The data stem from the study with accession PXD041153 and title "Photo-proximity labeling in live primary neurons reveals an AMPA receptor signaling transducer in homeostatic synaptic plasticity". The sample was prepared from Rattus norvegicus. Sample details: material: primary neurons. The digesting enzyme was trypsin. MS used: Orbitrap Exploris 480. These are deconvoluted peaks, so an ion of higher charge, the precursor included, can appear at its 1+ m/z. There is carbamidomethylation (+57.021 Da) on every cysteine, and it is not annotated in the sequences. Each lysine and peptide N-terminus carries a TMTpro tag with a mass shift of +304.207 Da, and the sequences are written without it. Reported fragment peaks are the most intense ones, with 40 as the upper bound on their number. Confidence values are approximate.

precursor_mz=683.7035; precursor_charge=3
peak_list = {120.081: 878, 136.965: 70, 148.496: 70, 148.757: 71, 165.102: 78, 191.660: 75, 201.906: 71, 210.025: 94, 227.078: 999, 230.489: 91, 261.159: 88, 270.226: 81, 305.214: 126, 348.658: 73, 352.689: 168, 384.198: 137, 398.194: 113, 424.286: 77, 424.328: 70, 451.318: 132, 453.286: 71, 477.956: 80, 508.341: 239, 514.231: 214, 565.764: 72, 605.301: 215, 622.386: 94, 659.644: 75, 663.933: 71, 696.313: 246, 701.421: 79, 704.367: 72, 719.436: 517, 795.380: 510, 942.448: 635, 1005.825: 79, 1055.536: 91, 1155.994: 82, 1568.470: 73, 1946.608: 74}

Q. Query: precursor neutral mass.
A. It is 2048.089 Da, since (m/z − 1.00728) × 3 gives that value.

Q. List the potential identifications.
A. ACCVFIFQPNGK
How sure: firm, 99%

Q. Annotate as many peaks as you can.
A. 120.081 immonium F, 261.159 FI internal, 305.214 tag ion, 451.318 y1, 508.341 y2, 622.386 y3, 696.313 b3, 701.421 y4-H2O, 719.436 y4, 795.380 b4, 942.448 b5, 1055.536 b6

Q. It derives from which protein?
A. Tripartite motif-containing protein 2 (Trim2, D3ZQG6), residues 596 to 607.

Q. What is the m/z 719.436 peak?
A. What appears at m/z 719.436 is y4, namely the last 4 residues (PNGK), charge 1+.

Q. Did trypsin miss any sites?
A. No site was missed.